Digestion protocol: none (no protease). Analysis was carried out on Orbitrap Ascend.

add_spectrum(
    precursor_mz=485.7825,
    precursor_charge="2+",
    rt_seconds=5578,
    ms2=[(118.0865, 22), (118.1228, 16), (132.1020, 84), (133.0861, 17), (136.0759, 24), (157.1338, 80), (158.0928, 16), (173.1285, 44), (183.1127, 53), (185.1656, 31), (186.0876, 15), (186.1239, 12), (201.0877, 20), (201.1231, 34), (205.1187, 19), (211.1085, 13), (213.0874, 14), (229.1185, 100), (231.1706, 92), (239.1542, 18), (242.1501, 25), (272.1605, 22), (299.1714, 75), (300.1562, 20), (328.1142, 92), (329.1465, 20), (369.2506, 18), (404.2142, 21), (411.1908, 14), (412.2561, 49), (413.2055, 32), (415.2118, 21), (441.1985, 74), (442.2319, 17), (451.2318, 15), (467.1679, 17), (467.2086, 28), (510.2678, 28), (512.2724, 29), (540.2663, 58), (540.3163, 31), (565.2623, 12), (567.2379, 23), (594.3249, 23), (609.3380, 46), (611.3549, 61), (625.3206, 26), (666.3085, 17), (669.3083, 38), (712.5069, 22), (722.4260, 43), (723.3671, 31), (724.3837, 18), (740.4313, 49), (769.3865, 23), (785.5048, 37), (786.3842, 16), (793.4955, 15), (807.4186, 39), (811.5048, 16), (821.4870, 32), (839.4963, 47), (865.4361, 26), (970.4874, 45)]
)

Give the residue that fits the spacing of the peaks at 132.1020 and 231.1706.
Gap: 99.0686 | Match: valine (V) | Residue mass: 99.0684

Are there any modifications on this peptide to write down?
None to report.

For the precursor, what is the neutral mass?
969.550 Da, obtained as 2 × (m/z − 1.00728).

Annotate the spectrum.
[(132.1020, "y1"), (231.1706, "y2"), (186.0876, "b2"), (299.1714, "b3"), (412.2561, "b4"), (540.3163, "b5"), (611.3549, "b6"), (839.4963, "y8-NH3"), (594.3249, "b6-NH3"), (723.3671, "b7-NH3"), (158.0928, "a2"), (300.1562, "int AEV"), (329.1465, "int QAE"), (442.2319, "int LQAE")]

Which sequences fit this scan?
NALLQAEVL (secure)

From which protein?
Hepatocyte nuclear factor 4-alpha (HNF4A, P41235), residues 153 to 161.

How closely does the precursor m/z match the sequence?
The deviation from the calculated m/z of 485.7820 is +1.0 ppm.

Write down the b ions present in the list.
b2, b3, b4, b5 and b6.

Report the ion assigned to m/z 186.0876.
That's b2 at m/z 186.0876, in other words the first 2 residues (NA), charge 1+.